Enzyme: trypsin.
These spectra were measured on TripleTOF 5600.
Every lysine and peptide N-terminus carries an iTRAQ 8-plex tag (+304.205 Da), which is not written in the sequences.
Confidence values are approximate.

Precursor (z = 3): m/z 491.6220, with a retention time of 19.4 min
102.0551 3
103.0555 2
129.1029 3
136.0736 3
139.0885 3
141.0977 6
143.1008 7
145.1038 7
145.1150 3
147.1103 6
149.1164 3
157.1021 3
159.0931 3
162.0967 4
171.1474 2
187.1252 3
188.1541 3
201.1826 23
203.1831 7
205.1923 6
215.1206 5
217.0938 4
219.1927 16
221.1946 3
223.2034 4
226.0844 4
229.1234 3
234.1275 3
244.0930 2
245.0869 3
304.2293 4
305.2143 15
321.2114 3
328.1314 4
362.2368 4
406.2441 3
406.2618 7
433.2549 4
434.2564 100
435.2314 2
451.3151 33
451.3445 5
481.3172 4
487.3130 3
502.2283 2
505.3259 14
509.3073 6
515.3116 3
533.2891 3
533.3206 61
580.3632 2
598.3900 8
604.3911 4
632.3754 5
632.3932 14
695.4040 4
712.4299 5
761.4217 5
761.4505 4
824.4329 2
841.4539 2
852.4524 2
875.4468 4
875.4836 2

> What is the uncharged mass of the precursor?
1471.844 Da. Working: subtract the proton mass 1.00728 from the m/z, then multiply by 3.

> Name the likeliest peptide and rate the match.
EVVENFK
Reliability: 99%
Alternative assignments: none found

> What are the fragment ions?
imm(E) = 102.0551, EN-H2O internal = 226.0844, EN internal = 244.0930, intact tag = 305.2143, a(1) = 406.2618, b(1) = 434.2564, y(1) = 451.3151, a(2) = 505.3259, b(2)-H2O = 515.3116, b(2) = 533.3206, y(2) = 598.3900, a(3) = 604.3911, b(3) = 632.3932, y(3)-NH3 = 695.4040, y(3) = 712.4299, b(4) = 761.4217, y(4)-NH3 = 824.4329, y(4) = 841.4539, b(5) = 875.4836

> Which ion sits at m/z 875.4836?
The peak at m/z 875.4836 comes from b(5), that is, the first 5 residues (EVVEN), charge 1+.

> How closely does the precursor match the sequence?
The mass error is -3.7 ppm, as the calculated m/z is 491.6238.

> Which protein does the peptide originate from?
Beta-lactamase (TEU_08950, A0A097QVE5), residues 124 to 130.

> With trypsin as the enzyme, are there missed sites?
No site was missed.